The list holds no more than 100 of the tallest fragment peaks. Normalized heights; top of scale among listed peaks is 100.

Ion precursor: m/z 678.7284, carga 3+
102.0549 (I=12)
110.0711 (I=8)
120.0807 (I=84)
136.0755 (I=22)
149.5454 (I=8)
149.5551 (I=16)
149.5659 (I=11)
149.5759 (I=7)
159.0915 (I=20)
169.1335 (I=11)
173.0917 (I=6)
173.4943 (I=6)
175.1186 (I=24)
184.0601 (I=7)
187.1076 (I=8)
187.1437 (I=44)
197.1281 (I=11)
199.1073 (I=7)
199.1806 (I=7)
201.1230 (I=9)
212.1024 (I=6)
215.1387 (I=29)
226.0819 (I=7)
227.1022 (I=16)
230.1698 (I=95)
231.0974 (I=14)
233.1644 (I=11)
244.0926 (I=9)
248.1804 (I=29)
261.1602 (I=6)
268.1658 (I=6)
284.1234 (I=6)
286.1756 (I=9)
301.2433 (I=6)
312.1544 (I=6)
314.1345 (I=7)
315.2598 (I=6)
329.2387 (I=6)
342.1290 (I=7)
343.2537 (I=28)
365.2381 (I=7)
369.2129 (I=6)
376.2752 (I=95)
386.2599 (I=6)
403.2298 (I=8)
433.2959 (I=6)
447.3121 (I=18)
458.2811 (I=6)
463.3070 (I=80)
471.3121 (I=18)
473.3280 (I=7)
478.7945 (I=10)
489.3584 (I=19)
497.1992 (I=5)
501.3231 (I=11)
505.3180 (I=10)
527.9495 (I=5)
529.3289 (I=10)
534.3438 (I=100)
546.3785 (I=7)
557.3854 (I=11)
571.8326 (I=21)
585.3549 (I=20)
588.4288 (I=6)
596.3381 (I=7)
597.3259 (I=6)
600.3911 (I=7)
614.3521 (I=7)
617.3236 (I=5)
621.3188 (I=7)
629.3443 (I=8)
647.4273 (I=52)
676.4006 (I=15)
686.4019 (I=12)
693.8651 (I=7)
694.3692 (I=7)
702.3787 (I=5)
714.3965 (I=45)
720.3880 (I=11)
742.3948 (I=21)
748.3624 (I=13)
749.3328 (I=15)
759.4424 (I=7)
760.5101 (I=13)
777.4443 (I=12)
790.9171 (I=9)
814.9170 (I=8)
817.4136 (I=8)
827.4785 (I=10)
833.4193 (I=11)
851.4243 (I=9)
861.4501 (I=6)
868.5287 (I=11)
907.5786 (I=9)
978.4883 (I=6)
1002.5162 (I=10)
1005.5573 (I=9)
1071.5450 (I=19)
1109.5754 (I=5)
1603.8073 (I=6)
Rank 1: TLATLNPESSLFIIASK[TMT6plex]
Conf.: near certain, 99%
Modifications: a TMT 6/10/11-plex tag on K17
Calculated monoisotopic mass: 2033.1611 Da
Error: +1.1 ppm
Bond coverage: 9 of 16
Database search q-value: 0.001
Measured neutral mass: 2033.163 Da
What each peak is:
* 102.0549 = imm(E)
* 120.0807 = imm(F)
* 187.1437 = a(2)
* 197.1281 = b(2)-H2O
* 215.1387 = b(2)
* 230.1698 = tag ion
* 268.1658 = b(3)-H2O
* 286.1756 = b(3)
* 314.1345 = internal-PES
* 369.2129 = b(4)-H2O
* 376.2752 = y(1)
* 463.3070 = y(2)
* 534.3438 = y(3)
* 596.3381 = b(6)-H2O
* 597.3259 = b(6)-NH3
* 614.3521 = b(6)
* 647.4273 = y(4)
* 694.3692 = b(7)-NH3
* 760.5101 = y(5)
* 907.5786 = y(6)
* 1109.5754 = b(11)-H2O

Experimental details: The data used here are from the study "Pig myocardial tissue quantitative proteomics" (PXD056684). Species of origin: Sus scrofa domesticus. The sample: strain: Large White; material: myocardial tissue. The proteins had been digested by trypsin. Tandem mass spectra were obtained on Orbitrap Fusion by means of HCD fragmentation.